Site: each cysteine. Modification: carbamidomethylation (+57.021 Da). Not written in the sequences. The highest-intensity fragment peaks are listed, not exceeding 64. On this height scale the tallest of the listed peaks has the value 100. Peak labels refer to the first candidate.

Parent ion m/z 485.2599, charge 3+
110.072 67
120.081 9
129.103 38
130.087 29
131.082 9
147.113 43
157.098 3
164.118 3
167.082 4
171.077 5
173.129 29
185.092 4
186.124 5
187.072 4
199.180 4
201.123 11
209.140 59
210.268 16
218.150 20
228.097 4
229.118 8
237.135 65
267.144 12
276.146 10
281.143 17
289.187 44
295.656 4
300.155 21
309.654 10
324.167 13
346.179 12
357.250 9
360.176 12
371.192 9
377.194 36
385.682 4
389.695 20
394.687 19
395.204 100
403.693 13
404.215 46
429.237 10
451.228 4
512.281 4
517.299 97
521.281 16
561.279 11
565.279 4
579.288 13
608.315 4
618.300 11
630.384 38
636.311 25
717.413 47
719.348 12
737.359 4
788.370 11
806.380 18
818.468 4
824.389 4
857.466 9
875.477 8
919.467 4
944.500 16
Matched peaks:
ion	m/z
immonium H	110.07
y1-18	129.10
y1-17	130.09
y1	147.11
internal-PS-28	157.10
internal-PS-18	167.08
internal-PS	185.09
internal-DA	187.07
y2-17	201.12
a2	209.14
y2	218.15
internal-LD	229.12
b2	237.14
b6-18(2+)	281.14
y3	289.19
internal-LDA	300.16
b7-18(2+)	309.65
b3	324.17
b8-18(2+)	360.18
internal-LDAA	371.19
b4-18	377.19
b4	395.20
b9-18(2+)	403.69
y4	404.22
y9-18(2+)	429.24
y5	517.30
y11-18(2+)	521.28
b6-18	561.28
b6	579.29
a7	608.32
b7-18	618.30
y6	630.38
b7	636.31
y7	717.41
b8-18	719.35
b8	737.36
b9-18	806.38
y8	818.47
b9	824.39
y9-18	857.47
y9	875.48
b10-18	919.47
y10-18	944.50
Ranked matches:
  HVSAPSGTSILDAAK, 99%
Elemental formula: C62H104N18O22
Precursor error: +0.4 ppm
Matched intensity: 84%
Species: Clostridioides difficile
Order not shown by the fragments: H1-V2, P5-S6

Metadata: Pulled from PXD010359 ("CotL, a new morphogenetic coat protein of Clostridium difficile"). In terms of species, the sample is from Clostridioides difficile 630. Peptides were generated by digestion with trypsin. Spectra were recorded on Q Exactive HF using HCD fragmentation.